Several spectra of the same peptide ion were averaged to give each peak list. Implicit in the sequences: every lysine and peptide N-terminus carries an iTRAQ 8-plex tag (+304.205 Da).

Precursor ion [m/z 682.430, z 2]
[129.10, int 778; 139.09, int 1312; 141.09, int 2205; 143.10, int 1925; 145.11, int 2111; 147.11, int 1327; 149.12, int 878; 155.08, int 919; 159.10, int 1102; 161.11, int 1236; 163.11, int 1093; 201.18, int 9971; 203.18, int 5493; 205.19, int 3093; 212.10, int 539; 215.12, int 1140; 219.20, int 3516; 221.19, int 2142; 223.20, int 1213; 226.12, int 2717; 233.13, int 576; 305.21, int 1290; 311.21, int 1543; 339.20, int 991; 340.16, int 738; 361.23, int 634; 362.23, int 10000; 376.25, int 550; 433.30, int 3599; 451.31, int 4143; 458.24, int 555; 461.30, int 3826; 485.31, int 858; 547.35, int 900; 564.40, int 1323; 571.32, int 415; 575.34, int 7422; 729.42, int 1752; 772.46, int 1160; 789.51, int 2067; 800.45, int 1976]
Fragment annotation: 451.31 (y1), 564.40 (y2), 789.51 (y5), 362.23 (b1), 461.30 (b2), 575.34 (b3), 729.42 (b5), 800.45 (b6), 433.30 (a2), 547.35 (a3), 772.46 (a6), 155.08 (internal PG), 212.10 (internal NP), 226.12 (internal PGA), 339.20 (internal PGAI), 340.16 (internal NPGA), 305.21 (whole tag)
Plausible peptides:
1. GVNPGAIK (confident, 99%)
PTMs: only the fixed ones
Molecular formula: C47[13C]14H106N16[15N]2O16
Intensity explained: 50%
Source protein: Myrosinase 1 (TGG1, P37702)
Protein's organism: Arabidopsis thaliana

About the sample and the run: This sample is of Arabidopsis thaliana origin. For these spectra the fragmentation method was HCD.